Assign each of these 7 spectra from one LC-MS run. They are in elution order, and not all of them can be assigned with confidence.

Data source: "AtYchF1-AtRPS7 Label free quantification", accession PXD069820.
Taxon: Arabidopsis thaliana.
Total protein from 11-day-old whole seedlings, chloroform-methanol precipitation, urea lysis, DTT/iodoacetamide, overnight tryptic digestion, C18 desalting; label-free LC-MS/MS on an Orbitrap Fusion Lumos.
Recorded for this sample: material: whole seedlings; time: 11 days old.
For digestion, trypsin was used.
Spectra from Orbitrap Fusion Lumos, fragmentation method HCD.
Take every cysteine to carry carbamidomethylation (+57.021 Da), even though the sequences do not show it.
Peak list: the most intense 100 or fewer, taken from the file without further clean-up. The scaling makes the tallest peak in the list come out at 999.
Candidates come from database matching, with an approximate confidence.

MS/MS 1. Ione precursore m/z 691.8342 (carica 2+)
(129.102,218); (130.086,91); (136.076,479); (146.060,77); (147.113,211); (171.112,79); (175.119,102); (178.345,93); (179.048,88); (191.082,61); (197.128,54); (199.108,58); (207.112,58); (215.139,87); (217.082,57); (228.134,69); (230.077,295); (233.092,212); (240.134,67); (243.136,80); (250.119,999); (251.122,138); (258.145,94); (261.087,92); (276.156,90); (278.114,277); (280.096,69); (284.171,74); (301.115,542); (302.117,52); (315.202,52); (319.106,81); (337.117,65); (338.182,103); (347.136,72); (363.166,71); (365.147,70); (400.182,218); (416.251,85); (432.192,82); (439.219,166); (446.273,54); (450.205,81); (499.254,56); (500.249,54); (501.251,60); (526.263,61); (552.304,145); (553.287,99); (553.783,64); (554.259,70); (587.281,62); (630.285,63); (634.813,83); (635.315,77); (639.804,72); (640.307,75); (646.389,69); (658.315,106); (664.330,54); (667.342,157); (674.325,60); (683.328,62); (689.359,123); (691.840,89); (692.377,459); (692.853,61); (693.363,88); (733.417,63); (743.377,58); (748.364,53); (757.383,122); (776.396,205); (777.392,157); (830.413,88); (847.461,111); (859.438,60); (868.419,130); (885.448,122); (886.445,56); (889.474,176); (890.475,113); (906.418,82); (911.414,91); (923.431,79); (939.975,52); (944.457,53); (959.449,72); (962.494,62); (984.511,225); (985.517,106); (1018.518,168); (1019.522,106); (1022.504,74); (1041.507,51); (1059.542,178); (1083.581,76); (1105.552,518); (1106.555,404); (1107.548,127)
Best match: NYSELSHLYEK, probability 0.99
Mods: none
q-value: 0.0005
Termini: one end was not made by the enzyme
Peak annotations: 129.102 is y1-H2O, 130.086 is y1-NH3, 136.076 is imm(Y), 147.113 is y1, 215.139 is int. EL-CO, 217.082 is int. SE, 243.136 is int. EL, 250.119 is a2, 251.122 is a2 isotope, 258.145 is y2-H2O, 261.087 is b2-NH3, 276.156 is y2, 278.114 is b2, 338.182 is int. LSH, 347.136 is b3-H2O, 365.147 is b3, 439.219 is y3, 501.251 is y8-NH3^2+, 552.304 is y4, 553.287 is y9^2+, 554.259 is b9^2+, 634.813 is y10^2+, 635.315 is y10^2+ isotope, 683.328 is precursor-NH3^2+, 689.359 is y5, 776.396 is y6, 889.474 is y7, 890.475 is y7 isotope, 944.457 is b8, 1018.518 is y8, 1019.522 is y8 isotope, 1105.552 is y9, 1106.555 is y9 isotope

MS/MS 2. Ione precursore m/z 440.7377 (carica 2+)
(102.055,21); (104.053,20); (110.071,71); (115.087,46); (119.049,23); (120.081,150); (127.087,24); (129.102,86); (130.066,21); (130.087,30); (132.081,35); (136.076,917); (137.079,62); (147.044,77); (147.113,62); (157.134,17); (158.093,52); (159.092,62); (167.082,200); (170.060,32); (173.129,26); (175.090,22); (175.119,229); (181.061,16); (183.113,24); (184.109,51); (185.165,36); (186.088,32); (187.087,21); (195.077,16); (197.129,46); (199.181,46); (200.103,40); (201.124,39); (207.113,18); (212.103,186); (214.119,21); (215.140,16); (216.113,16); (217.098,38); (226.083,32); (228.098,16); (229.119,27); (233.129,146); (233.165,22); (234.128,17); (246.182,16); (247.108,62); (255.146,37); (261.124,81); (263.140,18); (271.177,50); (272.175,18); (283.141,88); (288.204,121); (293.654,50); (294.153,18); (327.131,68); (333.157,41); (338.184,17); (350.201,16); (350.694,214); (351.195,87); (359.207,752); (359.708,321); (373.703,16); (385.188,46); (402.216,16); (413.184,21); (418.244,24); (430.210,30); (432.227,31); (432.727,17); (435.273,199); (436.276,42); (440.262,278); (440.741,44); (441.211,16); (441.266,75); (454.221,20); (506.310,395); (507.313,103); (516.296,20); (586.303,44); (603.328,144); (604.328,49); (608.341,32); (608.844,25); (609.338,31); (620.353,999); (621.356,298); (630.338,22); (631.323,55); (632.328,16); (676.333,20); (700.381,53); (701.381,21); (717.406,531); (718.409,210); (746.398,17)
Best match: YPNAFIR, probability 0.99
Mods: none
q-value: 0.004
Termini: one end was not made by the enzyme
Peak annotations: 120.081 is imm(F), 136.076 is imm(Y), 137.079 is imm(Y) isotope, 158.093 is y1-NH3, 175.119 is y1, 184.109 is int. PN-CO, 186.088 is int. NA, 212.103 is int. PN, 233.129 is a2, 261.124 is b2, 271.177 is y2-NH3, 283.141 is int. PNA, 288.204 is y2, 333.157 is int. NAF, 350.694 is y6-NH3^2+, 351.195 is y6-NH3^2+ isotope, 359.207 is y6^2+, 359.708 is y6^2+ isotope, 418.244 is y3-NH3, 430.210 is int. PNAF, 432.227 is precursor-NH3^2+, 432.727 is precursor-NH3^2+ isotope, 435.273 is y3, 436.276 is y3 isotope, 440.741 is precursor^2+, 506.310 is y4, 507.313 is y4 isotope, 603.328 is y5-NH3, 604.328 is y5-NH3 isotope, 620.353 is y5, 621.356 is y5 isotope, 700.381 is y6-NH3, 701.381 is y6-NH3 isotope, 717.406 is y6, 718.409 is y6 isotope

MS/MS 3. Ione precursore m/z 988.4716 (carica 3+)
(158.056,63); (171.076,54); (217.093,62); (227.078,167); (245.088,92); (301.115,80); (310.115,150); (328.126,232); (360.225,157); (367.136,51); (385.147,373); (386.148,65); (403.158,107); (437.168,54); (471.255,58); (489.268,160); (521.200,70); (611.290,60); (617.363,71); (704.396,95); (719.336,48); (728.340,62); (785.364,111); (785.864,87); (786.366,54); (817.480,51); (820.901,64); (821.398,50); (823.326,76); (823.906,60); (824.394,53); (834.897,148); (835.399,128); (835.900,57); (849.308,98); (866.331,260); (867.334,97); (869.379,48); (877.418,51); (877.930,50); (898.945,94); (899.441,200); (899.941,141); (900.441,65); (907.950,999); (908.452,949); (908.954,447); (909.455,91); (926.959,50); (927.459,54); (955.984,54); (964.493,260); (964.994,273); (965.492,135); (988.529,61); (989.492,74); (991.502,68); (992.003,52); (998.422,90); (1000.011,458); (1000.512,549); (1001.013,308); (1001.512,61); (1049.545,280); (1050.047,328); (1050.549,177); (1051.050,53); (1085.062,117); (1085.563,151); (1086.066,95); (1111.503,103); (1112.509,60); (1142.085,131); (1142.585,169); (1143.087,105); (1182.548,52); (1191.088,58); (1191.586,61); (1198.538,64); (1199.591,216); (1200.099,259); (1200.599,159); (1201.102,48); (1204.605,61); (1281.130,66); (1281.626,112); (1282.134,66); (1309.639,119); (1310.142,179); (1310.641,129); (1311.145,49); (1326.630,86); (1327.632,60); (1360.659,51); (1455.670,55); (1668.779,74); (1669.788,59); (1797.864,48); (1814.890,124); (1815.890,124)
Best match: [+43.0058]-GGSTGYDNAVALPAGGRGDEEELSKENVK, probability 0.90
Mods: carbamylation on the N-terminus
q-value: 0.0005
Peak annotations: 158.056 is b2, 217.093 is a3, 227.078 is b3-H2O, 245.088 is b3, 301.115 is int. DNA, 328.126 is b4-H2O, 360.225 is y3, 385.147 is b5-H2O, 386.148 is b5-H2O isotope, 403.158 is b5, 437.168 is int. TGYD, 471.255 is y4-H2O, 489.268 is y4, 617.363 is y5, 704.396 is y6, 817.480 is y7, 823.906 is y15^2+, 849.308 is b9-NH3, 866.331 is b9, 867.334 is b9 isotope, 898.945 is y17-H2O^2+, 899.441 is y17-NH3^2+, 899.941 is y17-NH3^2+ isotope, 900.441 is y17-NH3^2+ 2nd isotope, 907.950 is y17^2+, 908.452 is y17^2+ isotope, 908.954 is y17^2+ 2nd isotope, 909.455 is y17^2+ 3rd isotope, 955.984 is y18-NH3^2+, 964.493 is y18^2+, 964.994 is y18^2+ isotope, 965.492 is y18^2+ 2nd isotope, 991.502 is y19-NH3^2+, 992.003 is y19-NH3^2+ isotope, 1000.011 is y19^2+, 1000.512 is y19^2+ isotope, 1001.013 is y19^2+ 2nd isotope, 1001.512 is y19^2+ 3rd isotope, 1049.545 is y20^2+, 1050.047 is y20^2+ isotope, 1050.549 is y20^2+ 2nd isotope, 1051.050 is y20^2+ 3rd isotope, 1085.062 is y21^2+, 1085.563 is y21^2+ isotope, 1086.066 is y21^2+ 2nd isotope, 1142.085 is y22^2+, 1142.585 is y22^2+ isotope, 1143.087 is y22^2+ 2nd isotope, 1191.088 is y23-NH3^2+, 1191.586 is y23-NH3^2+ isotope, 1199.591 is y23^2+, 1200.099 is y23^2+ isotope, 1200.599 is y23^2+ 2nd isotope, 1201.102 is y23^2+ 3rd isotope, 1204.605 is y10, 1281.130 is y24^2+, 1281.626 is y24^2+ isotope, 1282.134 is y24^2+ 2nd isotope, 1309.639 is y25^2+, 1310.142 is y25^2+ isotope, 1310.641 is y25^2+ 2nd isotope, 1311.145 is y25^2+ 3rd isotope, 1797.864 is y17-NH3, 1814.890 is y17, 1815.890 is y17 isotope

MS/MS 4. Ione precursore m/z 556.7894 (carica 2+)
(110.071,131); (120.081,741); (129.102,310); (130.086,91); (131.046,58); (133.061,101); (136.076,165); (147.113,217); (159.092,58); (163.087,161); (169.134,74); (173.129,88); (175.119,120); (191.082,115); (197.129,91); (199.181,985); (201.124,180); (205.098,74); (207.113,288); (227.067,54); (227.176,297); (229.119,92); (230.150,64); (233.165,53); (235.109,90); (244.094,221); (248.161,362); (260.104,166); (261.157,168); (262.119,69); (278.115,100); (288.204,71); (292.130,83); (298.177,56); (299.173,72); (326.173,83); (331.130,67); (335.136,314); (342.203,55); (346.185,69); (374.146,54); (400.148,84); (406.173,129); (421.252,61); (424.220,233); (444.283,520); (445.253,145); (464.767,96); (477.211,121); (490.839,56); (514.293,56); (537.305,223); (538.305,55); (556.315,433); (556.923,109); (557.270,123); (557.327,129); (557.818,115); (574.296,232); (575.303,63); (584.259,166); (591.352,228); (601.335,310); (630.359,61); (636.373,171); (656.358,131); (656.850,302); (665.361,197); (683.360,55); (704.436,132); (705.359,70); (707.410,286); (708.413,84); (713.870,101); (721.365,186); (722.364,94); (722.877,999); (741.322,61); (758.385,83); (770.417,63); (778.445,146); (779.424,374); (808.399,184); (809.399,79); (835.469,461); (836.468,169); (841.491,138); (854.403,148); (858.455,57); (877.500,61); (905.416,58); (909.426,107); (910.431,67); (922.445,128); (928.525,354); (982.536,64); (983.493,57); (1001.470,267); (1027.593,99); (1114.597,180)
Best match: [+43.0058]-SFGAAVIYNK, probability 0.90
Mods: carbamylation on the N-terminus
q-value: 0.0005
Peak annotations: 120.081 is imm(F), 129.102 is y1-H2O, 130.086 is y1-NH3, 131.046 is b1, 136.076 is imm(Y), 147.113 is y1, 260.104 is b2-H2O, 261.157 is y2, 278.115 is b2, 299.173 is int. GAAV, 335.136 is b3, 406.173 is b4, 424.220 is y3, 477.211 is b5, 537.305 is y4, 538.305 is y4 isotope, 636.373 is y5, 707.410 is y6, 708.413 is y6 isotope, 778.445 is y7, 835.469 is y8, 836.468 is y8 isotope, 982.536 is y9

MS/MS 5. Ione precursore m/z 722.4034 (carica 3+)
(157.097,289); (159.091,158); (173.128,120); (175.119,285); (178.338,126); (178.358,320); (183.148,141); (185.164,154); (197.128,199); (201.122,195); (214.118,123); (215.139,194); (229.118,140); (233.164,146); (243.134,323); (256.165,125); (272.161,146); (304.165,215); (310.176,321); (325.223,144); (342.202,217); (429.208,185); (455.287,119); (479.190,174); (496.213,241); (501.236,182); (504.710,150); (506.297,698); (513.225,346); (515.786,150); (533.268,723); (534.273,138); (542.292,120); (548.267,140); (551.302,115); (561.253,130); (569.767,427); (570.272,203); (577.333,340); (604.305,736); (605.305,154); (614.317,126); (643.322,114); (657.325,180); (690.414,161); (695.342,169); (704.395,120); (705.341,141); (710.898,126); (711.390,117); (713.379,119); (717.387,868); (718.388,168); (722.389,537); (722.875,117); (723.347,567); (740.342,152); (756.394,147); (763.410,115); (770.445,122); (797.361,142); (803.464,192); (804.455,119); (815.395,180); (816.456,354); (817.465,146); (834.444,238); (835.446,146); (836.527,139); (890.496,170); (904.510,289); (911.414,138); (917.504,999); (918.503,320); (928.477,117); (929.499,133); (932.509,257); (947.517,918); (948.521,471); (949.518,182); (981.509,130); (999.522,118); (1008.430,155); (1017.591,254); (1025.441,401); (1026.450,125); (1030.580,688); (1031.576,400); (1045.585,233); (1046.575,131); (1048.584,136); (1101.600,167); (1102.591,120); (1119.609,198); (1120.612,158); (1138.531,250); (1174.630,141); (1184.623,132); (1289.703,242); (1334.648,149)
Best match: [+43.0058]-LVQIEHALTAVGSGQTSLGIK, probability 0.85
Mods: carbamylation on the N-terminus
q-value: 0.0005
Peak annotations: 157.097 is b1, 256.165 is b2, 515.786 is b9-H2O^2+, 551.302 is b10-H2O^2+, 763.410 is b6, 803.464 is y8, 834.444 is b7, 835.446 is b7 isotope, 890.496 is y9, 929.499 is y10-H2O, 947.517 is b8, 948.521 is b8 isotope, 949.518 is b8 2nd isotope, 1030.580 is b9-H2O, 1031.576 is b9-H2O isotope, 1046.575 is y11, 1048.584 is b9, 1101.600 is b10-H2O, 1119.609 is b10, 1120.612 is b10 isotope

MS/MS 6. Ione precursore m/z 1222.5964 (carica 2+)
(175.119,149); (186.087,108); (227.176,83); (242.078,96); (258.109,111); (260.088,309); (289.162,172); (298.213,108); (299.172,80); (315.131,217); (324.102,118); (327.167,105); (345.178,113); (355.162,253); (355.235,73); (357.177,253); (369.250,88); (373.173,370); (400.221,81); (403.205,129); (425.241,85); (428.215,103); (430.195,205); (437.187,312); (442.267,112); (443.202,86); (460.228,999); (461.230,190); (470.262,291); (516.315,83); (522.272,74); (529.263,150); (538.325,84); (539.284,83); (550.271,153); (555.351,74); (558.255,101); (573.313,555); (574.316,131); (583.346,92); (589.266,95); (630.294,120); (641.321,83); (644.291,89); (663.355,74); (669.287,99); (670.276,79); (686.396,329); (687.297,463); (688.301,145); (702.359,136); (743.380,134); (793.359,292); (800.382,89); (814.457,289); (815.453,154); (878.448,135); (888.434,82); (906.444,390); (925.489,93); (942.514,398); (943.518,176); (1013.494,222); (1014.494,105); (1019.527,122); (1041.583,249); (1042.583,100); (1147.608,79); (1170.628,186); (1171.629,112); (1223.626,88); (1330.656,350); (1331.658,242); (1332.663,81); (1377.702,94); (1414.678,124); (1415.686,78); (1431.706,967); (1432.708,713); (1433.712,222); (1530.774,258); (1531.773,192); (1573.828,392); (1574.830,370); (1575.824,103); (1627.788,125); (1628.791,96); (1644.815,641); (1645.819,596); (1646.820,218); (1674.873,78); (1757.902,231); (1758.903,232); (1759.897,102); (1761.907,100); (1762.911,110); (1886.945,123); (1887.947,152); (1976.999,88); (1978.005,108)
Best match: [+43.0058]-DTLGQEINVTCEVQQLLGNNR, probability 0.70
Peak annotations: 175.119 is y1, 186.087 is int. GQ, 227.176 is int. LL, 242.078 is b2-H2O, 258.109 is int. QE, 260.088 is b2, 289.162 is y2, 299.172 is int. LGQ, 315.131 is int. GQE, 345.178 is a3, 355.162 is b3-H2O, 355.235 is int. QLL, 357.177 is int. EIN, 373.173 is b3, 400.221 is int. TLGQ, 403.205 is y3, 428.215 is int. LGQE, 430.195 is b4, 443.202 is y4-NH3, 460.228 is y4, 461.230 is y4 isotope, 558.255 is b5, 573.313 is y5, 574.316 is y5 isotope, 669.287 is b6-H2O, 670.276 is b6-NH3, 686.396 is y6, 687.297 is b6, 688.301 is b6 isotope, 800.382 is b7, 814.457 is y7, 815.453 is y7 isotope, 925.489 is y8-NH3, 942.514 is y8, 943.518 is y8 isotope, 1013.494 is b9, 1014.494 is b9 isotope, 1041.583 is y9, 1042.583 is y9 isotope, 1170.628 is y10, 1171.629 is y10 isotope, 1330.656 is y11, 1331.658 is y11 isotope, 1332.663 is y11 2nd isotope, 1414.678 is y12-NH3, 1415.686 is y12-NH3 isotope, 1431.706 is y12, 1432.708 is y12 isotope, 1433.712 is y12 2nd isotope, 1530.774 is y13, 1531.773 is y13 isotope, 1627.788 is y14-NH3, 1628.791 is y14-NH3 isotope, 1644.815 is y14, 1645.819 is y14 isotope, 1646.820 is y14 2nd isotope, 1757.902 is y15, 1758.903 is y15 isotope, 1759.897 is y15 2nd isotope, 1886.945 is y16, 1887.947 is y16 isotope

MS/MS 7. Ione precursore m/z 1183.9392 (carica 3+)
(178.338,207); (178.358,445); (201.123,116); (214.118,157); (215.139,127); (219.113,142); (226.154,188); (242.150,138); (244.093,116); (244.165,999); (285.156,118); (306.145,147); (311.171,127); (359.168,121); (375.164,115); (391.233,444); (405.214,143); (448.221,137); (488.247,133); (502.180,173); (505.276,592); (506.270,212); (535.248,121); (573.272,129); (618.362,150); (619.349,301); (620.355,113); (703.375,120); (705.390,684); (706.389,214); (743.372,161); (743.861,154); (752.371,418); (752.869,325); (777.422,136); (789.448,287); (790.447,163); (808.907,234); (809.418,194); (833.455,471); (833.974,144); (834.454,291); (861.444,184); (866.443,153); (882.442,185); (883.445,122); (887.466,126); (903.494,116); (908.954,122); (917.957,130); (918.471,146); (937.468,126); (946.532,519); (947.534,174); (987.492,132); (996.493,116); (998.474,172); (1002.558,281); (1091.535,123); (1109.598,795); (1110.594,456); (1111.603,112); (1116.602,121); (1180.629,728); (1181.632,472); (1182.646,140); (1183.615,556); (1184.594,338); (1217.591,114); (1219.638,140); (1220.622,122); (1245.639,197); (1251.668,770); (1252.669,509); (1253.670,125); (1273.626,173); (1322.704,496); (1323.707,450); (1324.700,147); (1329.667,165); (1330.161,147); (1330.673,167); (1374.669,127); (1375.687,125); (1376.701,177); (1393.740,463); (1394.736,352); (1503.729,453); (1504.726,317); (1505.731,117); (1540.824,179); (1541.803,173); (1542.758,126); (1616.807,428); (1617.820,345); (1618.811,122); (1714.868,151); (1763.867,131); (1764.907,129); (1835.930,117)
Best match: KFETLGLNVNEEEIFASSFAAAAYLQSINFPK at M+1, probability 0.99
Mods: none
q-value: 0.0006
Peak annotations: 201.123 is int. SI, 214.118 is int. NV, 215.139 is int. TL, 219.113 is int. FA, 226.154 is y2-H2O, 242.150 is int. LQ, 244.093 is int. NE, 244.165 is y2, 285.156 is int. GLN, 306.145 is int. FAS, 359.168 is int. NFP, 391.233 is y3, 405.214 is b3, 488.247 is b4-H2O, 502.180 is int. NEEE, 505.276 is y4, 506.270 is b4, 618.362 is y5, 619.349 is b5, 620.355 is b5 isotope, 705.390 is y6, 706.389 is y6 isotope, 743.372 is b13-H2O^2+, 743.861 is b13-NH3^2+, 752.371 is b13^2+, 752.869 is b13^2+ isotope, 789.448 is b7, 790.447 is b7 isotope, 808.907 is b14^2+, 833.455 is y7, 834.454 is y7 isotope, 882.442 is b15^2+, 903.494 is b8, 908.954 is b16-H2O^2+, 917.957 is b16^2+, 946.532 is y8, 947.534 is y8 isotope, 996.493 is b18-NH3^2+, 1002.558 is b9, 1109.598 is y9, 1110.594 is y9 isotope, 1111.603 is y9 2nd isotope, 1116.602 is b10, 1180.629 is y10, 1181.632 is y10 isotope, 1182.646 is y10 2nd isotope, 1220.622 is b23^2+, 1245.639 is b11, 1251.668 is y11, 1252.669 is y11 isotope, 1253.670 is y11 2nd isotope, 1322.704 is y12, 1323.707 is y12 isotope, 1324.700 is y12 2nd isotope, 1374.669 is b12, 1376.701 is y13-NH3, 1393.740 is y13, 1394.736 is y13 isotope, 1503.729 is b13, 1504.726 is b13 isotope, 1505.731 is b13 2nd isotope, 1540.824 is y14, 1616.807 is b14, 1617.820 is b14 isotope, 1618.811 is b14 2nd isotope, 1714.868 is y16, 1763.867 is b15